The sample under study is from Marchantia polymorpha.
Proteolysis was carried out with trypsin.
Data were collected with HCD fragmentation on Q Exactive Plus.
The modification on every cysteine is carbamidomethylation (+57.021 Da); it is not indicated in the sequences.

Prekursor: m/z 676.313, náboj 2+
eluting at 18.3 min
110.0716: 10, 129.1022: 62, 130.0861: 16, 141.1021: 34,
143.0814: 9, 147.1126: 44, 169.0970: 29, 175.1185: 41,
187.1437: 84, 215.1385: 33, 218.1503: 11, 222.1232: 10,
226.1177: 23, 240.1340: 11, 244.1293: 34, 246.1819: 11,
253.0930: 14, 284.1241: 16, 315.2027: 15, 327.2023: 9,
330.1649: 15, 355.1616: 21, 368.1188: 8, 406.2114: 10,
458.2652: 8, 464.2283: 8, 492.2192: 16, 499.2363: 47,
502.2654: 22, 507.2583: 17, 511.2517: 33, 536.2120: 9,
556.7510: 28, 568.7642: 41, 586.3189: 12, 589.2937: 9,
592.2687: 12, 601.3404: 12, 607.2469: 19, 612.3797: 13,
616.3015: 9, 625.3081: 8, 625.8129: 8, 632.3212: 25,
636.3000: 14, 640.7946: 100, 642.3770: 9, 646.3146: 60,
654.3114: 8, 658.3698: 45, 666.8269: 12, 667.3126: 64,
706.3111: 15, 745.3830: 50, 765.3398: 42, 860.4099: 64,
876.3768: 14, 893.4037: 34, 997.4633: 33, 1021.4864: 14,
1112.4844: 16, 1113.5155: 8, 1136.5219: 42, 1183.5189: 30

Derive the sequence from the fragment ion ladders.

In neutral form, the 2+ precursor at m/z 676.313 has a mass of 1350.611 Da.

y series, read from the C-terminus, beginning at water plus a proton (19.018):
y1 175.1185: +156.1007 = R
y 502.2654: +327.1469 = a gap that this step does not resolve
y 589.2937: +87.0283 = S
y 646.3146: +57.0209 = G
y 745.3830: +99.0684 = V
y 860.4099: +115.0269 = D
y 997.4633: +137.0534 = H
y 1112.4844: +115.0211 = D
Interval from the last y ion to the full peptide (MH+): 239.13 = a gap that this step does not resolve

b series, read from the N-terminus, beginning at a proton (1.007):
b2 169.0970: +168.0897 = perhaps A + P (order unknown)
b3 240.1340: +71.0370 = A
b4 355.1616: +115.0276 = D
b5 492.2192: +137.0576 = H
b6 607.2469: +115.0277 = D
b7 706.3111: +99.0642 = V

Sequence with mass gaps: (168.0897 Da)ADHDVGS(327.1469 Da)R.

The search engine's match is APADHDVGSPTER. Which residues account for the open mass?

Gap 168.0897 -> AP (168.090)
Gap 327.1469 -> PTE (327.143)
Total: 1350.616 Da calculated, 1350.611 Da from the precursor.

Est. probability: 99%
Ion assignments:
ion	m/z
imm. H	110.0716
a(2)	141.1021
b(2)	169.0970
y(1)	175.1185
b(3)-H2O	222.1232
internal VGS-H2O	226.1177
b(3)	240.1340
internal VGS	244.1293
internal DH	253.0930
internal PAD	284.1241
b(4)	355.1616
internal DHD	368.1188
b(5)	492.2192
y(9)²⁺	499.2363
y(4)	502.2654
internal PADHD	536.2120
y(10)²⁺	556.7510
y(5)	589.2937
y(11)²⁺	592.2687
b(6)	607.2469
y(12)²⁺	640.7946
y(6)	646.3146
precursor-H2O²⁺	667.3126
b(7)	706.3111
y(7)	745.3830
y(8)	860.4099
y(9)	997.4633
y(10)	1112.4844